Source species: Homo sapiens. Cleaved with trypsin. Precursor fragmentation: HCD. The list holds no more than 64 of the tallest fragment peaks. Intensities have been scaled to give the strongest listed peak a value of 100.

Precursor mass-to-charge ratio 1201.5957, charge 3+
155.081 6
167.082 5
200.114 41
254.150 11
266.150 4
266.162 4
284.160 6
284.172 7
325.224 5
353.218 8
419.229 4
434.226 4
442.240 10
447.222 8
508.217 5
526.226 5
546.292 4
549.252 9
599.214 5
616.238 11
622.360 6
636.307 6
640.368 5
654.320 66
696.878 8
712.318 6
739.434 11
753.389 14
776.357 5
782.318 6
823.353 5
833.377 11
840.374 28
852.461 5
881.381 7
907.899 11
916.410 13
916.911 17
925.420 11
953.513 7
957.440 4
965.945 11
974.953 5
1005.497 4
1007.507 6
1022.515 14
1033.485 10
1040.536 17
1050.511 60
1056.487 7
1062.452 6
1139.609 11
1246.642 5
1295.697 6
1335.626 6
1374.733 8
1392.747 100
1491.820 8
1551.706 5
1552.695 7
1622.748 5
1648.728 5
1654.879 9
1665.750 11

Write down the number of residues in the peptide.
Residue count: 33.

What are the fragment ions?
284.172: y2, 442.240: y4, 654.320: y6, 753.389: y7, 852.461: y8, 953.513: y9, 1040.536: y10, 1139.609: y11, 1295.697: y13, 1392.747: y14, 696.878: y14²⁺, 1491.820: y15, 1654.879: y16, 200.114: b1, 434.226: b3, 549.252: b4, 712.318: b5, 840.374: b6, 1050.511: b8, 1335.626: b11, 1551.706: b13, 776.357: b13²⁺, 1665.750: b14, 833.377: b14²⁺, 925.420: b16²⁺, 974.953: b17²⁺, 1056.487: b18²⁺, 266.162: y2-H2O, 636.307: y6-H2O, 1022.515: y10-H2O, 1374.733: y14-H2O, 823.353: b6-NH3, 1033.485: b8-NH3, 1648.728: b14-NH3, 916.410: b16-H2O²⁺, 916.911: b16-NH3²⁺, 965.945: b17-H2O²⁺, 155.081: internal PG, 254.150: internal VPG, 266.150: internal PSV-H2O, 284.160: internal PSV, 353.218: internal VPGV, 447.222: internal PSVY, 508.217: internal PDSAH, 546.292: internal PSVYV, 616.238: internal PGMSEN

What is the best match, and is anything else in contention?
(carb)-RPHDYQPLPGMSENPSVYVPGVVSTVVPDSAHK (confident, 99%)

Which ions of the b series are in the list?
b1, b3, b4, b5, b6, b8, b11, b13, b14, b16, b17 and b18.